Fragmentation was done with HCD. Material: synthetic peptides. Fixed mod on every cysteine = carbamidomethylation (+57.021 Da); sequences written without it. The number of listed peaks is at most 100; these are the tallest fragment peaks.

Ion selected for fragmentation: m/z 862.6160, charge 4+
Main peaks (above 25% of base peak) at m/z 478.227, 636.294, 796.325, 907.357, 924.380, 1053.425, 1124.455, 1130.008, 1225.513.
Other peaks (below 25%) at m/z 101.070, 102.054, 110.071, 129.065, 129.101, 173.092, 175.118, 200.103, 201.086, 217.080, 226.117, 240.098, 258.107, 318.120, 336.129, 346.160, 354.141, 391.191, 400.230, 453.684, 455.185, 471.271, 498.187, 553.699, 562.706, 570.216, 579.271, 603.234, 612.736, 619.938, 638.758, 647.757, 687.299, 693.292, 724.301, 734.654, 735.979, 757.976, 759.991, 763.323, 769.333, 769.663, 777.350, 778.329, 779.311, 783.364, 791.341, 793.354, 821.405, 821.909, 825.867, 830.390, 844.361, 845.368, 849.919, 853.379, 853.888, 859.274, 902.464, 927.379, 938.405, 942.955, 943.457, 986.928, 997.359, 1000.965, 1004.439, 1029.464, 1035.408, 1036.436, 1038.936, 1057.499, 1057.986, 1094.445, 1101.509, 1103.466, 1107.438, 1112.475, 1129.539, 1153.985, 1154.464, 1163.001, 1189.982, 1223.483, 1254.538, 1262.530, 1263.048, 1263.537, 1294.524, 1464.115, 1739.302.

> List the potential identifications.
ESHTDCEHQVAKLNQDNSETAEQCGTSSER (confidence 0.99)

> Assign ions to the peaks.
y1 = 175.12 | y3 = 391.19 | y4 = 478.23 | y5 = 579.27 | y6 = 636.29 | y7 = 796.33 | y8 = 924.38 | y9 = 1053.43 | y10 = 1124.46 | y11 = 1225.51 | y14 2+ = 778.33 | b2 = 217.08 | b3 = 354.14 | b4 = 455.19 | b5 = 570.22 | b7 = 859.27 | b9 2+ = 562.71 | b10 = 1223.48 | b11 = 1294.52 | b11 2+ = 647.76 | b22 2+ = 1262.53 | y7-NH3 = 779.31 | y8-NH3 = 907.36 | y8-H2O 2+ = 453.68 | y9-H2O = 1035.41 | y10-NH3 = 1107.44 | b3-H2O = 336.13 | b9-H2O 2+ = 553.70 | b10-H2O 2+ = 603.23 | b11-H2O 2+ = 638.76 | b16-NH3 2+ = 938.41 | b18-NH3 2+ = 1038.94 | b19-NH3 2+ = 1103.47 | b20-NH3 2+ = 1153.99 | a1 = 102.05 | TA internal = 173.09 | AE internal = 201.09 | EQ-H2O internal = 240.10 | EQ internal = 258.11 | Q immonium = 101.07 | H immonium = 110.07

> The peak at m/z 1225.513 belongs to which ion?
Peak at m/z 1225.513, assigned y11: the last 11 residues (TAEQCGTSSER), charge 1+.

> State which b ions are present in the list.
b2, b3, b4, b5, b7, b9, b10, b11 and b22.

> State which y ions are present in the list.
y1, y3, y4, y5, y6, y7, y8, y9, y10, y11 and y14.

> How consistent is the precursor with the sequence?
A theoretical m/z of 862.6157 puts the error at +0.4 ppm.